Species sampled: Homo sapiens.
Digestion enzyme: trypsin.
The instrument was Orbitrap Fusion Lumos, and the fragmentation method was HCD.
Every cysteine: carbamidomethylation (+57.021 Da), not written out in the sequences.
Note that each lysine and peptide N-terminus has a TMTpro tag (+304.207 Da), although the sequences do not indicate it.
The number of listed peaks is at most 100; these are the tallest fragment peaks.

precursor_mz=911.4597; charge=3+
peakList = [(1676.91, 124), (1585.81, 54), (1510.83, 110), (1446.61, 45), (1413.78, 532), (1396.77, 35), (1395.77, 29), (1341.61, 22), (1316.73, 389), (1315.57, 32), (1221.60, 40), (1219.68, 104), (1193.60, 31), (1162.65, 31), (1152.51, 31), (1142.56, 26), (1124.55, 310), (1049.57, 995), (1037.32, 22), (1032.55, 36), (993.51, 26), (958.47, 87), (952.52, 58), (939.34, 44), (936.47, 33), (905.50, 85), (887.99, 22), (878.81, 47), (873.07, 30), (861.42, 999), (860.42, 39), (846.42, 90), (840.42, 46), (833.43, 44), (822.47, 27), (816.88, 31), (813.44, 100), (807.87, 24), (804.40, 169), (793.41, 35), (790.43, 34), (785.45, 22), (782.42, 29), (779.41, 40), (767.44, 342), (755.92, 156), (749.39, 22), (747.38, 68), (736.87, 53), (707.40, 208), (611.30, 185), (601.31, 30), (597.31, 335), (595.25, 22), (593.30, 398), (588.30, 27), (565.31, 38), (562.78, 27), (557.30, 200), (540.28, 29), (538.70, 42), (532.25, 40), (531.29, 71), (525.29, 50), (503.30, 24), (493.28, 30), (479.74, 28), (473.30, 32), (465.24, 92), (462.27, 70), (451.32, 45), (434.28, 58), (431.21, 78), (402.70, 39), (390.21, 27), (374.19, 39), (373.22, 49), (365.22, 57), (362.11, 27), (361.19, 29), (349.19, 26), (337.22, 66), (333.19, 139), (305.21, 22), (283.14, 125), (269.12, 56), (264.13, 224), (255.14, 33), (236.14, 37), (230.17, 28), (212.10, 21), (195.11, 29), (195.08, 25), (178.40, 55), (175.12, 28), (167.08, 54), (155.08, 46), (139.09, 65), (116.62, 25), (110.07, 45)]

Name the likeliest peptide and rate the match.
CQPGGGPPS[Phospho]PPPGIPGQPLPSPTR - 99%

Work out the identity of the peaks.
155.08,int PG
175.12,y(1)
195.11,int PP
212.10,int PGG
269.12,int PGGG
283.14,int QPG
305.21,intact tag
349.19,int PPPG
362.11,int PPS[Phospho]
365.22,int PPGI
373.22,y(3)
462.27,int PPPGI
465.24,b(1)
493.28,int PGQPL
525.29,y(10)++
540.28,y(5)-NH3
557.30,y(5)
565.31,a(2)
593.30,b(2)
707.40,y(14)++
747.38,b(4)
755.92,y(15)++
767.44,y(7)
790.43,y(16)-H3PO4++
804.40,b(5)
833.43,a(6)
861.42,b(6)
936.47,y(18)++
952.52,y(9)
958.47,b(7)
1032.55,y(10)-NH3
1049.57,y(10)
1124.55,b(9)-H3PO4
1162.65,y(11)
1219.68,y(12)
1221.60,b(10)-H3PO4
1316.73,y(13)
1395.77,y(14)-H2O
1396.77,y(14)-NH3
1413.78,y(14)
1510.83,y(15)
1585.81,b(14)-H3PO4
1676.91,y(17)-H3PO4

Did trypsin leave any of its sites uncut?
No site was missed.

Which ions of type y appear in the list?
y1, y3, y5, y7, y9, y10, y11, y12, y13, y14, y15 and y18.